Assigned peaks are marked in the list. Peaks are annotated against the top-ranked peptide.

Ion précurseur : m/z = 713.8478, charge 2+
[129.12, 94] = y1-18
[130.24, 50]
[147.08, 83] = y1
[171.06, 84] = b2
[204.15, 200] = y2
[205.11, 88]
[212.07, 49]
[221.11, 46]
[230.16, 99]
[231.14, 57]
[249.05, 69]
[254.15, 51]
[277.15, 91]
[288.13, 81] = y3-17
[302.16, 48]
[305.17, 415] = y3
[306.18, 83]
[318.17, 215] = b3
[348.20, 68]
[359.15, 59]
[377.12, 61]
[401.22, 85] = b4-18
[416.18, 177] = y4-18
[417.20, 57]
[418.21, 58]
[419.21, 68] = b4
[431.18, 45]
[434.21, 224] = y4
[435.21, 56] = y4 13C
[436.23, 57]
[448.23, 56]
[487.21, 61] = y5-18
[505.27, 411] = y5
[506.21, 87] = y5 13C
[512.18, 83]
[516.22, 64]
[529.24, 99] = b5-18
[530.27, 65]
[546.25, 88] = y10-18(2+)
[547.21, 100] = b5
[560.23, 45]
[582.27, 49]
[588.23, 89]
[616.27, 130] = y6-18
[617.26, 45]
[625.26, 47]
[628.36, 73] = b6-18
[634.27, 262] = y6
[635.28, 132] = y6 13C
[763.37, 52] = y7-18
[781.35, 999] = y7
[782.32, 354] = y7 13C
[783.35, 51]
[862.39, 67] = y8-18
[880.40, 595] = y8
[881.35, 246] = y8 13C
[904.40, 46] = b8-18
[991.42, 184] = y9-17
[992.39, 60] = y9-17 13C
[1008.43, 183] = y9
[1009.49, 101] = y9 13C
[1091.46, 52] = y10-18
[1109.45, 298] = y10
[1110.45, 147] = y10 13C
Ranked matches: {"LGM[Oxidation]TQVFEAETGK": "secure, 99%"}
PTMs: oxidation on M3 | Monoisotopic mass: 1425.6810 Da | Matched intensity: 79% | Cleavages seen: 11 of 12 | Source protein: Large ribosomal subunit protein uL3 (rplC, Q110A7) | Position in protein: 10-22 | Observed mass: 1425.681 Da | Order not shown by the fragments: L1-G2

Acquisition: This one is from Trichodesmium erythraeum IMS101. Sample details: strain: IMS101. The proteins underwent trypsin digestion. Mass spectrometer used: Orbitrap Fusion. Fragment masses are of low resolution, good to about 0.5 m/z.